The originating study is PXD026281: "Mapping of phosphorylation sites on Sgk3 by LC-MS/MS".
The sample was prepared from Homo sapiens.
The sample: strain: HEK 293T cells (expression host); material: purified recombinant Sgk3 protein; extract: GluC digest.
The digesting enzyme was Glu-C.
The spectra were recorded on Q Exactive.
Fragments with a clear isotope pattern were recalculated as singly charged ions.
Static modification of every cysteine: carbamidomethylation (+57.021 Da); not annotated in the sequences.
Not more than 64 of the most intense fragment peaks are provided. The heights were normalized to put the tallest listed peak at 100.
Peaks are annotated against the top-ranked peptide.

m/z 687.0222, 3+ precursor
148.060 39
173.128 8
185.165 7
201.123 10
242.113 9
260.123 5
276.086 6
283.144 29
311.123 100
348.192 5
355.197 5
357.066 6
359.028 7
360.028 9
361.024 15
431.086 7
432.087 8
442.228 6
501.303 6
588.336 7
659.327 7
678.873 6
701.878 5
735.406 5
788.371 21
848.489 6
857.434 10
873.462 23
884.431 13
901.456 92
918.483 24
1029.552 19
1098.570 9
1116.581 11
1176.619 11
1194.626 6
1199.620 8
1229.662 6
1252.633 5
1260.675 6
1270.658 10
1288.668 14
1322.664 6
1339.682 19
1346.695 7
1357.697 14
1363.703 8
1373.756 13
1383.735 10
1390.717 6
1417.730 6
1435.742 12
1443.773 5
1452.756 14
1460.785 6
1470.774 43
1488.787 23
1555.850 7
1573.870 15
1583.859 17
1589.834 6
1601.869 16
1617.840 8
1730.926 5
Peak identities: y2 (311.12) | b7 (901.46) | b13-H2O (1470.77) | y1 (148.06) | a7 (873.46) | b13 (1488.79) | b6 (788.37) | b8 (1029.55) | b14-H2O (1583.86) | b14 (1601.87) | a14 (1573.87) | b11 (1288.67) | b7-NH3 (884.43) | b9 (1116.58) | internal IS (201.12) | b12-H2O (1383.74) | b11-H2O (1270.66) | b9-H2O (1098.57) | internal STA-H2O (242.11) | b10-H2O (1199.62) | internal IS-CO (173.13) | a13 (1460.79) | b7-H2O++ (442.23) | a11 (1260.68) | internal STA (260.12) | internal SLF (348.19) | b15-H2O (1730.93)
Leading candidate: QERCITIKSTAISLFYE, 99%
Mods: only the fixed ones
Formula: C91H147N23O29S
Monoisotopic mass: 2058.0456 Da
Precursor error: -0.4 ppm
Intensity explained: 62%
Bond coverage: 9 of 16
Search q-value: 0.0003
Protein match: Elongation factor 2 (EEF2, P13639)
Protein positions: 64-80
Protein's organism: Homo sapiens
Precursor neutral mass: 2058.045 Da